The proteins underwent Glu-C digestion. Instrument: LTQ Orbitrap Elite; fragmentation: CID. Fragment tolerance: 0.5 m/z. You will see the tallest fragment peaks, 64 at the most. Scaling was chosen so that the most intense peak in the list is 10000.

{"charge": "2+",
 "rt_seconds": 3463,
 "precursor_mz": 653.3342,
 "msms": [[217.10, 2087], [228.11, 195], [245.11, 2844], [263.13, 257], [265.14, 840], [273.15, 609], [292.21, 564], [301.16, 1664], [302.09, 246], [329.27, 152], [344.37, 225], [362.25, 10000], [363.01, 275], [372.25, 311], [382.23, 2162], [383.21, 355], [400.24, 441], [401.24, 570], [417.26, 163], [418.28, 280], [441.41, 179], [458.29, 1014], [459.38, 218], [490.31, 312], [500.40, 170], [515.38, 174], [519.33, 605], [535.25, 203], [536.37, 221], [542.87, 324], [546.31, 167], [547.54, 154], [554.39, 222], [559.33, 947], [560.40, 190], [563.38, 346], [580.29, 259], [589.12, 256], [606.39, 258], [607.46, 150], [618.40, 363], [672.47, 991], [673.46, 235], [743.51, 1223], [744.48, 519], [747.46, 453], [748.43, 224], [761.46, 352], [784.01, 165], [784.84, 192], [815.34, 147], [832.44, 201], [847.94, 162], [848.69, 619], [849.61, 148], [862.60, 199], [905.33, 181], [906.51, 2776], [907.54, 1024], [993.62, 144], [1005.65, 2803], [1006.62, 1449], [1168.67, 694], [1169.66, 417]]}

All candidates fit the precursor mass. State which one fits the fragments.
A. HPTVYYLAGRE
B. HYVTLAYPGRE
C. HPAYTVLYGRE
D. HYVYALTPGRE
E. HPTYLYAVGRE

Chosen: D (HYVYALTPGRE).

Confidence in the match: 98%
Fragment ions: {"a2": 273.15, "b2": 301.16, "b3-18": 382.23, "b3": 400.24, "y4": 458.29, "y4 isotope": 459.38, "a4": 535.25, "y5": 559.33, "y5 isotope": 560.40, "b4": 563.38, "a5": 606.39, "y6": 672.47, "y6 isotope": 673.46, "y7": 743.51, "y7 isotope": 744.48, "b6": 747.46, "b6 isotope": 748.43, "y8": 906.51, "y8 isotope": 907.54, "y9": 1005.65, "y9 isotope": 1006.62, "y10": 1168.67, "y10 isotope": 1169.66}